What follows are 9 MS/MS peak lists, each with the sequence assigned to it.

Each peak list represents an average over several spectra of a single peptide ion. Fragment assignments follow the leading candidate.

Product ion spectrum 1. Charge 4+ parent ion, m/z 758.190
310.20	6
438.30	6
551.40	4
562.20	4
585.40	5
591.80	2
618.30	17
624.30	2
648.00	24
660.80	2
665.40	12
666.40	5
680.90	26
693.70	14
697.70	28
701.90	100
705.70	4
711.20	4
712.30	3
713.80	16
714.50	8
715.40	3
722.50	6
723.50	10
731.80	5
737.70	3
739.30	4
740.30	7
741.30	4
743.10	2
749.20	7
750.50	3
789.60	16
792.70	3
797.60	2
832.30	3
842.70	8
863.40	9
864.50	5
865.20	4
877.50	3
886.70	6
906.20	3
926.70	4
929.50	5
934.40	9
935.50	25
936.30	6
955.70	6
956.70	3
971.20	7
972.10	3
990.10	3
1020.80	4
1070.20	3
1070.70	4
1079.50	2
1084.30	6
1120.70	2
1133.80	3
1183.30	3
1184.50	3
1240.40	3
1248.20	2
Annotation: 310.20 -> y2; 438.30 -> y3; 551.40 -> y4; 665.40 -> y5; 863.40 -> y7; 934.40 -> y8; 1120.70 -> y10; 935.50 -> y27 3+; 906.20 -> b18 2+; 955.70 -> b19 2+; 1240.40 -> b25 2+; 864.50 -> y7 isotope
Possible sequences:
1. LLPAEAAPLAHILSTIQAVSVAVVNLQYK (0.90)
Modifications: none
Formula: C140H233N35O39
Monoisotopic mass: 3028.7325 Da

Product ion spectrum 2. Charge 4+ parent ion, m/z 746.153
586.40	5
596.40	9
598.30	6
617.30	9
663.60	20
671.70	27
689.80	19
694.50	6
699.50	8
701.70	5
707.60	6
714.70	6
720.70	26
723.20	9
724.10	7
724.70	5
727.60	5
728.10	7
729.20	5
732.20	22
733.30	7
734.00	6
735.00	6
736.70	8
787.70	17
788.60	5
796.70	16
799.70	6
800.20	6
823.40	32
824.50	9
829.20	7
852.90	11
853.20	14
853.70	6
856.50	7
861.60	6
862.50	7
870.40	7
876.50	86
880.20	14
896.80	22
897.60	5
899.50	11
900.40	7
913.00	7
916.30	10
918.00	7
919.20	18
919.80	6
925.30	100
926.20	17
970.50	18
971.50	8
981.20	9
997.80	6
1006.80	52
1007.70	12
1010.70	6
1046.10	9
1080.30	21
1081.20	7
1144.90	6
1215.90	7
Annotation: 586.40 -> y6; 699.50 -> y7; 862.50 -> y8; 663.60 -> y12 2+; 732.20 -> y13 2+; 796.70 -> y14 2+; 853.20 -> y15 2+; 896.80 -> y16 2+; 925.30 -> y17 2+; 617.30 -> y17 3+; 1006.80 -> y18 2+; 671.70 -> y18 3+; 1080.30 -> y19 2+; 720.70 -> y19 3+; 876.50 -> y24 3+; 919.20 -> y25 3+; 694.50 -> b7; 823.40 -> b8; 970.50 -> b9; 824.50 -> b8 isotope; 971.50 -> b9 isotope
Possible sequences:
1. NLKPVAAEFYGSLEHPQTHYLAVAVVK (0.99)
Modifications: none
Formula: C139H213N35O38
Monoisotopic mass: 2980.5811 Da
Species: Rattus norvegicus

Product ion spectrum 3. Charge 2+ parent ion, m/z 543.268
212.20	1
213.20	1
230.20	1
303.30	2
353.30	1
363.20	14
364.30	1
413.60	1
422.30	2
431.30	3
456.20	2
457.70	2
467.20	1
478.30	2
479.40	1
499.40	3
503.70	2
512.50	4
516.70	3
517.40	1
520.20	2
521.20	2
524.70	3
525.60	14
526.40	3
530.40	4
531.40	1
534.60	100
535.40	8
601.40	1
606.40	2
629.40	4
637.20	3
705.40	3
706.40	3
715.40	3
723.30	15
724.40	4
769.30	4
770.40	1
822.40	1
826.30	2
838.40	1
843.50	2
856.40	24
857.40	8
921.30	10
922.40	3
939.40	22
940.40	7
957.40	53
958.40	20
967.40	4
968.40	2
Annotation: 363.20 -> y3; 769.30 -> y6; 856.40 -> y7; 957.40 -> y8; 723.30 -> b6; 826.30 -> b7; 939.40 -> b8; 705.40 -> b6-H2O; 706.40 -> b6-NH3; 921.30 -> b8-H2O; 534.60 -> parent-H2O 2+; 364.30 -> y3 isotope; 724.40 -> b6 isotope; 770.40 -> y6 isotope; 857.40 -> y7 isotope; 958.40 -> y8 isotope
Possible sequences:
1. KTSYQDCIK (0.99)
Modifications: none
Formula: C46H76N12O16S
Monoisotopic mass: 1084.5223 Da
Species: Rattus norvegicus

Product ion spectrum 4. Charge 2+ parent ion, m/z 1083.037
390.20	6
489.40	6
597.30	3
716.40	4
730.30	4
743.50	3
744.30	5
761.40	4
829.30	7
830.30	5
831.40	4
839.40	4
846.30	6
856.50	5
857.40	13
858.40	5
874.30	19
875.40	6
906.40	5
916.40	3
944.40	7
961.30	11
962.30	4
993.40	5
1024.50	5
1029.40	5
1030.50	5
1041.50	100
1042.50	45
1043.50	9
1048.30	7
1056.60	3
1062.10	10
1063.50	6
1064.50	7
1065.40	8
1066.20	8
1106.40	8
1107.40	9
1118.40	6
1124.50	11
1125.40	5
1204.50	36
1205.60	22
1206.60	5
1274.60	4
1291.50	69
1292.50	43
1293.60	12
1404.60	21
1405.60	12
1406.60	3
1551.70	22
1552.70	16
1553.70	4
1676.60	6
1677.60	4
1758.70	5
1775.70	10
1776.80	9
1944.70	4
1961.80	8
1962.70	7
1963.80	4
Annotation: 390.20 -> y3; 716.40 -> y7; 830.30 -> y8; 1041.50 -> y10; 1204.50 -> y11; 1291.50 -> y12; 1404.60 -> y13; 1551.70 -> y14; 874.30 -> b8; 961.30 -> b9; 1124.50 -> b10; 1676.60 -> b16; 1775.70 -> b17; 1961.80 -> b18; 1024.50 -> y10-NH3; 1274.60 -> y12-NH3; 744.30 -> b7-NH3; 857.40 -> b8-NH3; 1106.40 -> b10-H2O; 1107.40 -> b10-NH3; 1758.70 -> b17-NH3; 1944.70 -> b18-NH3; 846.30 -> a8; 858.40 -> b8-NH3 isotope; 875.40 -> b8 isotope; 962.30 -> b9 isotope; 1042.50 -> y10 isotope; 1125.40 -> b10 isotope; 1205.60 -> y11 isotope; 1292.50 -> y12 isotope; 1405.60 -> y13 isotope; 1552.70 -> y14 isotope; 1677.60 -> b16 isotope; 1776.80 -> b17 isotope; 1962.70 -> b18 isotope
Possible sequences:
1. GVENDVFISYPNNGGIVWGK (0.99)
Modifications: none
Formula: C99H145N25O30
Monoisotopic mass: 2164.0589 Da

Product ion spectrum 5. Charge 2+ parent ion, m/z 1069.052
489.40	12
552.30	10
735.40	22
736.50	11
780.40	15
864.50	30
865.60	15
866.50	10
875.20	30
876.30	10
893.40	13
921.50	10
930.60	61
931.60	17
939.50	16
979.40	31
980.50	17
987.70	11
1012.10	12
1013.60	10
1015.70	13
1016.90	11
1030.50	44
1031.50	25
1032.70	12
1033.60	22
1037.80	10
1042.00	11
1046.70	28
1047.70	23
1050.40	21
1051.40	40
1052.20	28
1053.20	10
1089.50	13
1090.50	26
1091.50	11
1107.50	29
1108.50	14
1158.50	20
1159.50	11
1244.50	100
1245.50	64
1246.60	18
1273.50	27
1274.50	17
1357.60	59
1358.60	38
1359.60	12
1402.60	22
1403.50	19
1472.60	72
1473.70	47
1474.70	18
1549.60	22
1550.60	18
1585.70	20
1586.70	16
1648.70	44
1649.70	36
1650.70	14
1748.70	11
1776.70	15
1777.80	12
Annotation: 735.40 -> y6; 864.50 -> y7; 979.40 -> y8; 1107.50 -> y9; 1244.50 -> y10; 1357.60 -> y11; 1472.60 -> y12; 1585.70 -> y13; 1748.70 -> y14; 875.20 -> y14 2+; 552.30 -> b4; 780.40 -> b6; 893.40 -> b7; 1030.50 -> b8; 1158.50 -> b9; 1273.50 -> b10; 1402.60 -> b11; 1549.60 -> b12; 1648.70 -> b13; 1776.70 -> b14; 1089.50 -> y9-H2O; 736.50 -> y6 isotope; 865.60 -> y7 isotope; 980.50 -> y8 isotope; 1031.50 -> b8 isotope; 1108.50 -> y9 isotope; 1159.50 -> b9 isotope; 1245.50 -> y10 isotope; 1274.50 -> b10 isotope; 1358.60 -> y11 isotope; 1403.50 -> b11 isotope; 1473.70 -> y12 isotope; 1550.60 -> b12 isotope; 1586.70 -> y13 isotope; 1649.70 -> b13 isotope; 1777.80 -> b14 isotope
Possible sequences:
1. LFQYIDLHQDEFVQTLK (0.99)
Modifications: none
Formula: C100H149N23O29
Monoisotopic mass: 2136.0892 Da
Species: Rattus norvegicus

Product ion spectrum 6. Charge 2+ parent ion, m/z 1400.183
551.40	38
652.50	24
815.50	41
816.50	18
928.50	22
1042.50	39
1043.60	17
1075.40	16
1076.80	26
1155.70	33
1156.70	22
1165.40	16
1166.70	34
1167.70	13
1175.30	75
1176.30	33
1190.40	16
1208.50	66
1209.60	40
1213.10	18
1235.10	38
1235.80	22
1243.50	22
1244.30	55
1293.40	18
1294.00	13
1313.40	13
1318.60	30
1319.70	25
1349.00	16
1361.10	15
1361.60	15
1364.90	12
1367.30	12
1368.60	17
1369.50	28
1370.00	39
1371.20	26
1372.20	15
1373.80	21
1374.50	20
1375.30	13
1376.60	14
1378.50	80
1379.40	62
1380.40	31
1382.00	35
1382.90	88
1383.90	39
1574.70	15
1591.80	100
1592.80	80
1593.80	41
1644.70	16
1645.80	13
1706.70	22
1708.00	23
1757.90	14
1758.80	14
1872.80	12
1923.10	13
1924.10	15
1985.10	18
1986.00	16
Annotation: 551.40 -> y5; 652.50 -> y6; 815.50 -> y7; 928.50 -> y8; 1042.50 -> y9; 1155.70 -> y10; 1318.60 -> y11; 1591.80 -> y13; 1706.70 -> y14; 1923.10 -> y16; 1175.30 -> y20 2+; 1243.50 -> y21 2+; 1293.40 -> y22 2+; 1208.50 -> b11; 1368.60 -> b12; 1644.70 -> b14; 1757.90 -> b15; 1985.10 -> b17; 1313.40 -> b23 2+; 1574.70 -> y13-NH3; 1075.40 -> b10-H2O; 1190.40 -> b11-H2O; 816.50 -> y7 isotope; 1043.60 -> y9 isotope; 1156.70 -> y10 isotope; 1209.60 -> b11 isotope; 1319.70 -> y11 isotope; 1592.80 -> y13 isotope; 1645.80 -> b14 isotope; 1758.80 -> b15 isotope; 1924.10 -> y16 isotope; 1986.00 -> b17 isotope
Possible sequences:
1. LTVHPTPMSEDC[+57.0215]LYLNIYTPAHAR (0.99)
Modifications: carbamidomethylation on C12
Formula: C124H191N33O37S2
Monoisotopic mass: 2798.3520 Da
Species: Rattus norvegicus

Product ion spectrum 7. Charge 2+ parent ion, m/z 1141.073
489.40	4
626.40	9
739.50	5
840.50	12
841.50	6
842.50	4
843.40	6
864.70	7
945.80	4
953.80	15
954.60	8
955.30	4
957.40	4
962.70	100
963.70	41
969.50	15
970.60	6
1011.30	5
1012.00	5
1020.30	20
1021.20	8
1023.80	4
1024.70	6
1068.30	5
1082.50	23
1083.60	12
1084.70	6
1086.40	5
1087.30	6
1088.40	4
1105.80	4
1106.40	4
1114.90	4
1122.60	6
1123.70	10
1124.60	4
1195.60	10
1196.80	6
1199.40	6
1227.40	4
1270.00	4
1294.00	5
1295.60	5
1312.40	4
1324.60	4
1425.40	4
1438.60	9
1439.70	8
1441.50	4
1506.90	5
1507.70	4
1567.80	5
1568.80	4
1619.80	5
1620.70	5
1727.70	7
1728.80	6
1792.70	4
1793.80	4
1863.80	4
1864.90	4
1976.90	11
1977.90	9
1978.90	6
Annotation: 489.40 -> y5; 626.40 -> y6; 739.50 -> y7; 840.50 -> y8; 969.50 -> y9; 1082.50 -> y10; 1195.60 -> y11; 1324.60 -> y12; 1438.60 -> y13; 1567.80 -> y14; 1727.70 -> y15; 962.70 -> y17 2+; 1020.30 -> y18 2+; 843.40 -> b7; 957.40 -> b8; 1086.40 -> b9; 1199.40 -> b10; 1312.40 -> b11; 1441.50 -> b12; 1792.70 -> b15; 1863.80 -> b16; 1976.90 -> b17; 1068.30 -> b9-H2O; 1295.60 -> b11-NH3; 953.80 -> y17-H2O 2+ or y17-NH3 2+; 841.50 -> y8 isotope; 970.60 -> y9 isotope; 1083.60 -> y10 isotope; 1439.70 -> y13 isotope; 1568.80 -> y14 isotope; 1728.80 -> y15 isotope; 1793.80 -> b15 isotope; 1864.90 -> b16 isotope; 1977.90 -> b17 isotope
Possible sequences:
1. LEDPVC[+57.0215]ENEILETLHAIASK (0.99)
Modifications: carbamidomethylation on C6
Formula: C98H161N25O35S
Monoisotopic mass: 2280.1308 Da

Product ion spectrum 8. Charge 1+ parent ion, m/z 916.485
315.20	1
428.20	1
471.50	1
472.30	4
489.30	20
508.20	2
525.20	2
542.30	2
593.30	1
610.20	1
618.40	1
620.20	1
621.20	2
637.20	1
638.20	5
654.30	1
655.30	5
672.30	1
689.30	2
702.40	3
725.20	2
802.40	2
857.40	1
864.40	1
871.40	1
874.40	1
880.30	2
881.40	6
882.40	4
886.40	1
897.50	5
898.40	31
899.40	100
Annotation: 489.30 -> y4; 689.30 -> y6; 802.40 -> y7; 655.30 -> b6; 898.40 -> parent-H2O; 899.40 -> parent-NH3
Possible sequences:
1. NLAENISR (0.99)
Modifications: none
Formula: C37H65N13O14
Monoisotopic mass: 915.4774 Da

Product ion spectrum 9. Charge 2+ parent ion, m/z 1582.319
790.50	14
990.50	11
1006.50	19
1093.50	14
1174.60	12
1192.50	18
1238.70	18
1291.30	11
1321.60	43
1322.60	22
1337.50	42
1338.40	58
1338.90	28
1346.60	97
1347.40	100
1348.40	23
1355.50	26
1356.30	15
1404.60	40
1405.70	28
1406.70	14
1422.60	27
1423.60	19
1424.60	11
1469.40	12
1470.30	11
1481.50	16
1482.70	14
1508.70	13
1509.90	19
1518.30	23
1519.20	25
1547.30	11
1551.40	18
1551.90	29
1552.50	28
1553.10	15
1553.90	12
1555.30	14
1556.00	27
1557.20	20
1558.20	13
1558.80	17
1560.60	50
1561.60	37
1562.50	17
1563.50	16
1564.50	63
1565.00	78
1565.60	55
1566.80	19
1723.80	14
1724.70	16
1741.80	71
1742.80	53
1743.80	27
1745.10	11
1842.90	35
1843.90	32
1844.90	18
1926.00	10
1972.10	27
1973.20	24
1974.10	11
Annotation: 790.50 -> y7; 990.50 -> y9; 1238.70 -> y11; 1337.50 -> y12; 1741.80 -> y16; 1842.90 -> y17; 1291.30 -> y24 2+; 1469.40 -> y27 2+; 1006.50 -> b9; 1093.50 -> b10; 1192.50 -> b11; 1321.60 -> b12; 1422.60 -> b13; 1926.00 -> b18; 1723.80 -> y16-H2O; 1174.60 -> b11-H2O; 1404.60 -> b13-H2O; 1322.60 -> b12 isotope; 1423.60 -> b13 isotope; 1742.80 -> y16 isotope; 1843.90 -> y17 isotope
Possible sequences:
1. ILLDQGQTHSVETPYGSVTFTVYGTPKPK (0.99)
Modifications: none
Formula: C144H223N35O45
Monoisotopic mass: 3162.6237 Da
Species: Rattus norvegicus

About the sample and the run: The sample was obtained from Rattus norvegicus. Which fragmentation method? CID. Low-resolution MS/MS; allow 0.5 m/z on fragment masses.